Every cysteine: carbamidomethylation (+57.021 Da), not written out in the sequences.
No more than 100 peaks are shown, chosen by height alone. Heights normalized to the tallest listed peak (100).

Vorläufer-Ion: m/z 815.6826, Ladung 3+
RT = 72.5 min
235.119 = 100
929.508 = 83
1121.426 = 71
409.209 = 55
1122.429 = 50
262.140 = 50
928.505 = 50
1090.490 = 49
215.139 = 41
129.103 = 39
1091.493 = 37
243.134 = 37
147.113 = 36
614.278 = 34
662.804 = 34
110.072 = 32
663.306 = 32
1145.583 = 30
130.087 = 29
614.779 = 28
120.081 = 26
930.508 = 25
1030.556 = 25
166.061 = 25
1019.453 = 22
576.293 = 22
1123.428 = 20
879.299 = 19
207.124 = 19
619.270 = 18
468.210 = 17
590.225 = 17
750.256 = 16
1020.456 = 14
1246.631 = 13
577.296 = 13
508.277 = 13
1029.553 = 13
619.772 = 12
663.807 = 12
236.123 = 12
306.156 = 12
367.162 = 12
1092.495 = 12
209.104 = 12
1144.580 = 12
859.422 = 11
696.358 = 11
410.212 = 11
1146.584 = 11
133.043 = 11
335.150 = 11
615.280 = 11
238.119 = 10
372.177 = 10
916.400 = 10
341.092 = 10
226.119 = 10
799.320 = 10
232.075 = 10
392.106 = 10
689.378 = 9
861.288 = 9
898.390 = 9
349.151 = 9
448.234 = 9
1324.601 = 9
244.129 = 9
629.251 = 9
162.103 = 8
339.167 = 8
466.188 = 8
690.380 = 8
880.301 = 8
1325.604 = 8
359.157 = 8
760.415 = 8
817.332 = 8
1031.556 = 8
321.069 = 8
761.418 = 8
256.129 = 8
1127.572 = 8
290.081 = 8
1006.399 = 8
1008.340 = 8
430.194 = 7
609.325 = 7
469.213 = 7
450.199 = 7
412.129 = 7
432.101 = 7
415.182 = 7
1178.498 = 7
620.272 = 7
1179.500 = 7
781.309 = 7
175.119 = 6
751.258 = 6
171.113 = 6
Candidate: LEECCAKDDPHACYSTVFDK, 0.99
Mods: only the fixed ones
Chemical formula: C102H153N27O37S3
Mass error: +7.2 ppm
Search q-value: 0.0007
Protein: Albumin (ALB, P02769)
Residues: 380-399
Protein's organism: Bos taurus
Termini: one end was not made by the enzyme
Peak assignments: 110.07 imm. H, 120.08 imm. F, 129.10 y1-H2O, 130.09 y1-NH3, 133.04 imm. C(cam), 147.11 y1, 215.14 a2, 243.13 b2, 244.13 y2-H2O, 262.14 y2, 306.16 internal PHA, 359.16 internal KDD, 372.18 b3, 392.11 internal CCA, 409.21 y3, 410.21 y3 iso1, 430.19 internal AKDD, 466.19 internal PHAC, 508.28 y4, 609.33 y5, 614.28 y10(2+), 614.78 y10(2+) iso1, 615.28 y10(2+) iso2, 629.25 internal PHACY, 662.80 y11(2+), 663.31 y11(2+) iso1, 663.81 y11(2+) iso2, 696.36 y6, 859.42 y7, 1006.40 b8, 1019.45 y8, 1020.46 y8 iso1, 1090.49 y9, 1091.49 y9 iso1, 1092.50 y9 iso2, 1121.43 b9, 1122.43 b9 iso1, 1123.43 b9 iso2, 1324.60 y11, 1325.60 y11 iso1

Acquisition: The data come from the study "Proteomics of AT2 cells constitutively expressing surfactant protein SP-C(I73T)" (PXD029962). The sample under study is from Mus musculus. Digestion enzyme: trypsin. Mass spectrometer Q Exactive HF, fragmentation HCD.